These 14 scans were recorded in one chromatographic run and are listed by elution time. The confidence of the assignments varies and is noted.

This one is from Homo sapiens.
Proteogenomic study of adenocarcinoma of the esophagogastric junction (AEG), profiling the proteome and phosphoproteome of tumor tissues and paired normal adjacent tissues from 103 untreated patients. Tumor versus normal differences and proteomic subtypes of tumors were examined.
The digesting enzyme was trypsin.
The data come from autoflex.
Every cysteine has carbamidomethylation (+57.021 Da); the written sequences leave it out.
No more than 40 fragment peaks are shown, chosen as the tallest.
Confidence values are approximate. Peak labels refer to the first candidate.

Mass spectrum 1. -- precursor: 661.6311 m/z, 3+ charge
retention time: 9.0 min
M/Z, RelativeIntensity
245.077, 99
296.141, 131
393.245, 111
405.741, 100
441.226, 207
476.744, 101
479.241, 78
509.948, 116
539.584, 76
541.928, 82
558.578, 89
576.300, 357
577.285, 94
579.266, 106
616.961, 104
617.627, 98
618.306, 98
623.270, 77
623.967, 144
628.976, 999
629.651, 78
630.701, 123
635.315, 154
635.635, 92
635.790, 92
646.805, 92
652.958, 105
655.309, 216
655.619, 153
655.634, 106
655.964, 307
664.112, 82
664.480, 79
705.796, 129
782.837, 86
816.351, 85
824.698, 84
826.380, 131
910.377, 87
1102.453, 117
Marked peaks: y5 479.241, y6 576.300, y12 1102.453, b7(2+) 441.226, b8(2+) 476.744, b11(2+) 577.285, b13-H3PO4(2+) 655.309, b16-NH3(2+) 816.351, b17-H3PO4(2+) 826.380, b18-NH3(2+) 910.377, precursor-H3PO4(3+) 628.976, precursor-H2O(3+) 655.634, precursor-NH3(3+) 655.964, int(ED) 245.077
Candidate: RVQRPEDASGGSS(+79.97)PSGTSK 75%; or RVQRPEDASGGS(+79.97)SPSGTSK 15%
Localization is not certain.

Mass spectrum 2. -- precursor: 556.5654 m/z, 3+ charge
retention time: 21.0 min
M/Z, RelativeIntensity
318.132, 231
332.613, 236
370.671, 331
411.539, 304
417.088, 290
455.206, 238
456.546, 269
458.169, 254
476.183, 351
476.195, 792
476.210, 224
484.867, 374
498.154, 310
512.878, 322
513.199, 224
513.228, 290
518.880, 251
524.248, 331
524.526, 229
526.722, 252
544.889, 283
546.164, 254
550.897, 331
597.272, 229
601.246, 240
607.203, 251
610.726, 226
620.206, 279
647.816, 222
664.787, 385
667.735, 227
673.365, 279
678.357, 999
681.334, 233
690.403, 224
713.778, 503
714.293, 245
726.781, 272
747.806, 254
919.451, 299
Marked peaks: y9(2+) 513.199, y12(2+) 713.778, y12(3+) 476.195, y13(3+) 518.880, y12-H3PO4(2+) 664.787, precursor-NH3(3+) 550.897
Candidate: LQHYTSGHMT(+79.97)PGMK 45%; or LQHYTS(+79.97)GHMTPGMK 10%
Localization is not certain.

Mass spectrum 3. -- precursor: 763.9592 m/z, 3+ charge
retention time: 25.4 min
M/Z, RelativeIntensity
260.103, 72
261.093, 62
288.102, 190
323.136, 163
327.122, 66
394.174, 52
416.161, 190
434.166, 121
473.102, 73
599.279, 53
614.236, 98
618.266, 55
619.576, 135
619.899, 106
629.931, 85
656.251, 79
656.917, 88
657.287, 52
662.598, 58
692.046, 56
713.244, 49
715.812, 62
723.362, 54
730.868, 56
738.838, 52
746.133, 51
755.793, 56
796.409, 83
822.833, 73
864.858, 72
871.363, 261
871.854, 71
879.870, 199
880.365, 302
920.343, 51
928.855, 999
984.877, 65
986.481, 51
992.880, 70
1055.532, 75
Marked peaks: y7 796.409, y14(2+) 822.833, y16(2+) 928.855, y17(2+) 992.880, b4 434.166, y16-H3PO4(2+) 879.870, y16-NH3(2+) 920.343, b3-H2O 288.102, b4-H2O 416.161, y16-H3PO4(2+) iso1 880.365
Candidate: SSMQPDNSSDS(+79.97)DYDLHGAQR 25%; or SSMQPDNSS(+79.97)DSDYDLHGAQR 20%; or SSMQPDNS(+79.97)SDSDYDLHGAQR 15%
Localization is not certain.

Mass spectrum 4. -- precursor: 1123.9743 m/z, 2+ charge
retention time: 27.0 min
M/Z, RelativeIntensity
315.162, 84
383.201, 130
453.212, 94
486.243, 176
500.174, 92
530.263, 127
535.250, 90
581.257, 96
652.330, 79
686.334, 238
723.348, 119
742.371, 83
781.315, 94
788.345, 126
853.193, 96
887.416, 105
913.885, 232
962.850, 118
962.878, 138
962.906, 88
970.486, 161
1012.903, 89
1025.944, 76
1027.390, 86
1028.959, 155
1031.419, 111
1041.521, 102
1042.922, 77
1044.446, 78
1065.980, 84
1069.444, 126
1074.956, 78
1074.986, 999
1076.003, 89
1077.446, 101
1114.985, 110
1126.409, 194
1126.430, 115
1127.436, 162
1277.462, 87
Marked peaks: y3 453.212, y4 581.257, y6 723.348, y10 1277.462, y14(2+) 781.315, b6 686.334, b10 970.486, precursor-H3PO4(2+) 1074.986, precursor-H2O(2+) 1114.985
Candidate: VEKEEAGGGIS(+79.97)EEEAAQYDR 90%
Modifications: phosphorylation on S11 | Residues the ladder does not order: V1-A6, G7-I10, S11-E14, Y18-R20

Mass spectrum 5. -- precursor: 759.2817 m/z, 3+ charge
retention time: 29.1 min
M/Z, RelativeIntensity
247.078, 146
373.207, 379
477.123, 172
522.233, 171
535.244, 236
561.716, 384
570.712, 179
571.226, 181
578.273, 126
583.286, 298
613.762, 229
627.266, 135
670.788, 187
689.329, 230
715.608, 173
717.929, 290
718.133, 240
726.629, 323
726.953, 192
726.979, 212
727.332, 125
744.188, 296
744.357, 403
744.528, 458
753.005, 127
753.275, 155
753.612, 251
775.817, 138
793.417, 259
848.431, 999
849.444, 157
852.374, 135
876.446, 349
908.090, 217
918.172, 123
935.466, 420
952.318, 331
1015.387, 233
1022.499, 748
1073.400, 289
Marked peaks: y3 373.207, y17(2+) 1015.387, y18(3+) 715.608, b2 247.078, b4 477.123, b16(2+) 952.318, precursor-H3PO4(3+) 726.629, precursor-H2O(3+) 753.275, precursor-NH3(3+) 753.612
Candidate: MDDDSYSHHSGLEY(+79.97)ADPEK 30%; or MDDDSYSHHS(+79.97)GLEYADPEK 15%; or MDDDSY(+79.97)SHHSGLEYADPEK 10%
Localization is not certain.

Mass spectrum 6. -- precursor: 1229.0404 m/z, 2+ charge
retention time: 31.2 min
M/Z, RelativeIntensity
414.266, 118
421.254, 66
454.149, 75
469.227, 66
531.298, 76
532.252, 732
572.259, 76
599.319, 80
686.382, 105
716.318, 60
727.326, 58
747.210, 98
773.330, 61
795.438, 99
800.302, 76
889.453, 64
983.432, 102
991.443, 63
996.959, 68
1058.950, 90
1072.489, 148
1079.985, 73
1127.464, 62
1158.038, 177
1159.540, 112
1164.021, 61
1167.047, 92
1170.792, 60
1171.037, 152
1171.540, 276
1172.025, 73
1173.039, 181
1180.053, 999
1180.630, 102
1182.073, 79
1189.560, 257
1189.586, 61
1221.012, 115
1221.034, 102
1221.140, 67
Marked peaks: y4 532.252, y6 800.302, b8 727.326, precursor-H3PO4(2+) 1180.053
Candidate: ANEAGGQVGPEAPRPPETS(+79.97)PEMR 60%

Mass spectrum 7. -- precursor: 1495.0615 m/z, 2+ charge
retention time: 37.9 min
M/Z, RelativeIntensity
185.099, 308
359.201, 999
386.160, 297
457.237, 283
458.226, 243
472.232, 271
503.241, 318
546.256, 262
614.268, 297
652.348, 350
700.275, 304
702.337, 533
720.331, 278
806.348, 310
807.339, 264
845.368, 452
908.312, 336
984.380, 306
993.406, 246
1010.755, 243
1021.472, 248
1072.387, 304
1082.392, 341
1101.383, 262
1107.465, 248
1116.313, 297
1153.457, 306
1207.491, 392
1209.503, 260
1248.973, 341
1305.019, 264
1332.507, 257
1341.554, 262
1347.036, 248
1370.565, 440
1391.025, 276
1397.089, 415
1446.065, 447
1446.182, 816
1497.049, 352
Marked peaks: y3 359.201, y6 702.337, y11 1207.491, y12 1370.565, b5 503.241, b8 806.348, precursor-H3PO4(2+) 1446.065
Candidate: SISQSSTDSYSS(+79.97)AAS(+79.97)YTDSSDDEVSPR 15%; or SISQSSTDSYS(+79.97)SAAS(+79.97)YTDSSDDEVSPR 10%; or SISQSSTDS(+79.97)YSSAAS(+79.97)YTDSSDDEVSPR 10%; or SISQSSTDSY(+79.97)SSAAS(+79.97)YTDSSDDEVSPR 5%
Localization is not certain.

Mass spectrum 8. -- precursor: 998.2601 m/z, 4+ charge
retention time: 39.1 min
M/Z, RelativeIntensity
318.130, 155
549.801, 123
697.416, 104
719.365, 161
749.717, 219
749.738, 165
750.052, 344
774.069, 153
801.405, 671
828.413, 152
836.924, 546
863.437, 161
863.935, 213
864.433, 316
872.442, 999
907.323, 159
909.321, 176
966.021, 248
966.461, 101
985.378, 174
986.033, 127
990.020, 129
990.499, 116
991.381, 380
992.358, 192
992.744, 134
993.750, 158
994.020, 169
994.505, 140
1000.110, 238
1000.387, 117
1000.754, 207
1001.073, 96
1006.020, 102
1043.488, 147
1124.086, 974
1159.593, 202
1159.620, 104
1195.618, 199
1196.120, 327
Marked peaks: y19(2+) 990.499, y22(2+) 1124.086, y22(3+) 749.717, y23(2+) 1159.593, b7 697.416, b16(2+) 801.405, b17(2+) 836.924, b18(2+) 872.442, b21(2+) 1006.020, b17-NH3(2+) 828.413, b18-H2O(2+) 863.437, b18-NH3(2+) 863.935, b25-H2O(2+) 1196.120, precursor-H2O(4+) 993.750, y22(3+) iso1 750.052, b18-NH3(2+) iso1 864.433
Candidate: TKPLASVTNANTSSTQAAPVAVTTPTVSSGQATPTS(+79.97)PIKK 35%; or TKPLASVTNANTSSTQAAPVAVTTPTVSSGQAT(+79.97)PTSPIKK 10%
Localization is not certain.

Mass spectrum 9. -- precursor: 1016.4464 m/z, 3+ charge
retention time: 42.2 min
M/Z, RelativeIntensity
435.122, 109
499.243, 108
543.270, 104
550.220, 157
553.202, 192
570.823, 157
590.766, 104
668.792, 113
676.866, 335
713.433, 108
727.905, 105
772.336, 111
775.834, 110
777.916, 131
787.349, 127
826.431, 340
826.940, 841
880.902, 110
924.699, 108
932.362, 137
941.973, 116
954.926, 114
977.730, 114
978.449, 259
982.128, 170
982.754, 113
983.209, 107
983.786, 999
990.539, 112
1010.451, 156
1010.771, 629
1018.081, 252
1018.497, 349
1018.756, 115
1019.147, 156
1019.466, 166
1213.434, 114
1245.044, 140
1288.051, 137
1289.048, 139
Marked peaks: none
Candidate: unidentified

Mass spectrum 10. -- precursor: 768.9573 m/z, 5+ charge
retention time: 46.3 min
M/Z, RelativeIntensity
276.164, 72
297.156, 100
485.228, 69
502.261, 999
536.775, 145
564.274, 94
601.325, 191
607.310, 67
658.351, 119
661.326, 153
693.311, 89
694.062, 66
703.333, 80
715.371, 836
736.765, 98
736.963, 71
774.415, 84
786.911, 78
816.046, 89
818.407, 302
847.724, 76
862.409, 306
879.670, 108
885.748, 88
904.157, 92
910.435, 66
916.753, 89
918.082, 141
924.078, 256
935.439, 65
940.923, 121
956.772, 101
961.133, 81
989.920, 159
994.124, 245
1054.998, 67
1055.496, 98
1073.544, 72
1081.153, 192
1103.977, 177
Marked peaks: y2 276.164, y4 502.261, y5 601.325, y6 658.351, y7 715.371, y8 862.409, y10(2+) 536.775, y15(2+) 818.407, y4-NH3 485.228, y17-H3PO4(2+) 910.435, b3-H2O 297.156, int(PHVTE) 564.274, int(PHVTEP) 661.326
Candidate: NISAGSLGSLLGHHHGQGAES(+79.97)DPHVTEPLM(+15.99)GGVPETR 45%; or NIS(+79.97)AGSLGSLLGHHHGQGAESDPHVTEPLM(+15.99)GGVPETR 15%; or NISAGS(+79.97)LGSLLGHHHGQGAESDPHVTEPLM(+15.99)GGVPETR 15%; or NISAGSLGS(+79.97)LLGHHHGQGAESDPHVTEPLM(+15.99)GGVPETR 10%
Localization is not certain.

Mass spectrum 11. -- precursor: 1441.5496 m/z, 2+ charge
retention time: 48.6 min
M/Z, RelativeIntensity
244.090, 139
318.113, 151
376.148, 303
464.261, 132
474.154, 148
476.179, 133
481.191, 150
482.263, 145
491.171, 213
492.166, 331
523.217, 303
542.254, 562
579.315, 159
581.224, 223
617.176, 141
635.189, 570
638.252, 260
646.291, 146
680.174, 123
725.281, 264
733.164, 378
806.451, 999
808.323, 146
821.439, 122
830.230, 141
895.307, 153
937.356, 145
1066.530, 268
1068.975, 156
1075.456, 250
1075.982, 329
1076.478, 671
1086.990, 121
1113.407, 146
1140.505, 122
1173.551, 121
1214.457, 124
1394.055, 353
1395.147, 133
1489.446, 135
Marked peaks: y4 482.263, y7 806.451, y9 1066.530, y18(2+) 1075.456, b6 733.164, b7 830.230, y4-H2O 464.261, b6-H3PO4 635.189, b8-H3PO4 895.307, int(YDP) 376.148, int(DPYD) 491.171, int(PYDF) 523.217
Candidate: DGDS(+79.97)YDPYDFSDTEEEMPQVHTPK 85%
Modifications: phosphorylation on S4 | Residues the ladder does not order: D1-D6, Y8-E15, E16-M17, P18-V20, H21-K24

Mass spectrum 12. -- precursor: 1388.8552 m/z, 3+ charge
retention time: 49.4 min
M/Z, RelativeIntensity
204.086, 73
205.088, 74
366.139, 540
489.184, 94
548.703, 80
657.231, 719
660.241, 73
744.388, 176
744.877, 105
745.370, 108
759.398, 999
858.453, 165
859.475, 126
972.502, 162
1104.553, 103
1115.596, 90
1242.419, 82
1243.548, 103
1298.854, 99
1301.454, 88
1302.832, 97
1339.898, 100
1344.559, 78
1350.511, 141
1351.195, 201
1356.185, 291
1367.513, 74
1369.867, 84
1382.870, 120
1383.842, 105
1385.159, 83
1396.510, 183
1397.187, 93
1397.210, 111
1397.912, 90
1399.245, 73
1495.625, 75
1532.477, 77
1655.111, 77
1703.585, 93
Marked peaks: none
Candidate: unidentified

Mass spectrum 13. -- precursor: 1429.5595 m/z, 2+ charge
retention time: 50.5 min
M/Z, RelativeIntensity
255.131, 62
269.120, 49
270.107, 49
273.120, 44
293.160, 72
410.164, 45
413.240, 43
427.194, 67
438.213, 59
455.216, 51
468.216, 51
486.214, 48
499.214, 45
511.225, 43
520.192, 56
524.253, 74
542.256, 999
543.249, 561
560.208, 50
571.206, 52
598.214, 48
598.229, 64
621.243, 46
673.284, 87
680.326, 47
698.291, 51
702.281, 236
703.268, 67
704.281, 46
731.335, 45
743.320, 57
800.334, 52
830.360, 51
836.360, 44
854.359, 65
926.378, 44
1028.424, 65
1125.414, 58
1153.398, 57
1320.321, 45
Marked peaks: y6 542.256, y7 702.281, y8 830.360, b5 486.214, b6 543.249, b8 743.320, b9 800.334, b12 1125.414, y3-H2O 273.120, y5-H2O 427.194, y6-H2O 524.253, b5-H2O 468.216, b11-H2O 926.378, int(MEMQ) 520.192
Candidate: DGAELGEAGGST(+79.97)PNTVTMEMQCPPGNAS 50%; or DGAELGEAGGS(+79.97)TPNTVTMEMQCPPGNAS 30%
Localization is not certain.

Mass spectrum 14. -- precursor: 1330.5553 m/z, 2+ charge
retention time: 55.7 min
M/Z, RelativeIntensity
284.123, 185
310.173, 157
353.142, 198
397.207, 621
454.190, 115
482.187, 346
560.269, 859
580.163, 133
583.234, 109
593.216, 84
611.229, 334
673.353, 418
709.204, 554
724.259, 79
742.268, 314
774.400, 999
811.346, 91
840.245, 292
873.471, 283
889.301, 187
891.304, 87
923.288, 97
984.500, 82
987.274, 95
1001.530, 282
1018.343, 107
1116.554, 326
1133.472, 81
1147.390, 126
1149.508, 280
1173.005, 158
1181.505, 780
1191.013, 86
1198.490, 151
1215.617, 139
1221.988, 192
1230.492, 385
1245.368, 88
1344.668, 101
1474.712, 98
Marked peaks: y2 310.173, y3 397.207, y4 560.269, y5 673.353, y6 774.400, y7 873.471, y8 1001.530, y9 1116.554, y10 1215.617, y11 1344.668, y20(2+) 1230.492, y8-NH3 984.500, y20-H3PO4(2+) 1181.505, y20-CH4SO(2+) 1198.490, y20-NH3(2+) 1221.988, b8-H3PO4 811.346, b8-H2O 891.304, int(PGE) 284.123, int(PGES(+79.97)E) 580.163, int(PGES(+79.97)EE) 709.204
Candidate: SLPGES(+79.97)EEMM(+15.99)EEVDQVTLYSYK 99%
Modifications: phosphorylation on S6 and oxidation on M10 | Residues the ladder does not order: S1-L2, P3-E11, Y21-K22